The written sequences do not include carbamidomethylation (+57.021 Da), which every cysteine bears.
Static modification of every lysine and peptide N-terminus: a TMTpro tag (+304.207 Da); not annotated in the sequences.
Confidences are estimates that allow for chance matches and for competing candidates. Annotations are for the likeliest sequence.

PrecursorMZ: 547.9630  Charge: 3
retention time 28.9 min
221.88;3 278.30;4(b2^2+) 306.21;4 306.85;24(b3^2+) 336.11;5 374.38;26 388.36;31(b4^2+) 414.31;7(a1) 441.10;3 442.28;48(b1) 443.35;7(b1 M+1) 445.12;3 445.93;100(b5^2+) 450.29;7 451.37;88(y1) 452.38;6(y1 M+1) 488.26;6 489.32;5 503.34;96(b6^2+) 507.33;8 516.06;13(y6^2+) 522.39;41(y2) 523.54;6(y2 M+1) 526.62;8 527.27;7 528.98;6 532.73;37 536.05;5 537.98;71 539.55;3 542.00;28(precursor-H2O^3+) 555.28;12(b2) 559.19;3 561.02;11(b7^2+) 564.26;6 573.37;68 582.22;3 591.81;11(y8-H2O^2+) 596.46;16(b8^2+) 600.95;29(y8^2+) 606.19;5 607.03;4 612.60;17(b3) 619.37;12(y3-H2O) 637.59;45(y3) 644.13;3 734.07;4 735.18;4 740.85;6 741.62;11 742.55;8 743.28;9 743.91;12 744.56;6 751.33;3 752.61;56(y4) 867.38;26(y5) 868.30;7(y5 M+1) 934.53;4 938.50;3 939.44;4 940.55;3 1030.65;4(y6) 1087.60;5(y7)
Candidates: {"HIGYDDS[Formyl]AK": "90%"}
Formula: C60[13C]14H114N14[15N]4O23
Mass error: +1.0 ppm
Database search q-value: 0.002
Source protein: S-adenosylmethionine synthase isoform type-1 (Mat1a, Q91X83)
Residues: 90-98
Organism: Mus musculus
Residues whose order the peaks leave open: none

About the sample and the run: Sample organism: Mus musculus. Recorded for this sample: material: liver; mixed channels: liver from 8 mouse strains (129S1/SvImJ, A/J, C57BL/6J, CAST/EiJ, NOD/ShiLtJ, NZO/HlLtJ, PWK/PhJ, WSB/EiJ). Proteolysis: trypsin. Note that the data were acquired on Orbitrap Eclipse with CID fragmentation. Fragment tolerance: 0.5 m/z.